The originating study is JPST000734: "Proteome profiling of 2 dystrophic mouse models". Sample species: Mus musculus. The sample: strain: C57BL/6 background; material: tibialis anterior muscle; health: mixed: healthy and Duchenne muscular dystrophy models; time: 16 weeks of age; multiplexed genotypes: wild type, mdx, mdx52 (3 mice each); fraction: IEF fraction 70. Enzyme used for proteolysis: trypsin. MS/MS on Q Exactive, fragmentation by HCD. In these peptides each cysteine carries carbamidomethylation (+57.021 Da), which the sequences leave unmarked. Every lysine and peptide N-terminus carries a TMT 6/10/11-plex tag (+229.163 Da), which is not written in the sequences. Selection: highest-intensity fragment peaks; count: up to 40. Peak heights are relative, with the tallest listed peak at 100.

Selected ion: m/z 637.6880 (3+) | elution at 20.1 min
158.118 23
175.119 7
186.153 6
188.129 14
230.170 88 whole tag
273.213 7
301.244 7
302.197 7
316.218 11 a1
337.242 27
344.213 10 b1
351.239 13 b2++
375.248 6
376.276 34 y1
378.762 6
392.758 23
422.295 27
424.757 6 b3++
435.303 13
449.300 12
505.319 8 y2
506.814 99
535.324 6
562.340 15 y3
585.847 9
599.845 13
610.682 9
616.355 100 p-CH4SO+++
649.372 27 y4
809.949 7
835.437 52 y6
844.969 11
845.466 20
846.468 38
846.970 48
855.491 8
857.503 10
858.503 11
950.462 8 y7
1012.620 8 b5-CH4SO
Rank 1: NKM(ox)IDGESGEK [very high, 99%]
PTMs: oxidation on M3
Chemical formula: C72[13C]12H142N17[15N]3O27S
Calculated monoisotopic mass: 1910.0388 Da
Precursor error: +1.8 ppm
Backbone bonds with an ion: 9 of 10
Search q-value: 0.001
Protein: Voltage-dependent calcium channel subunit alpha-2/delta-1 (Cacna2d1, O08532)
Stretches of unproven order: G6-E7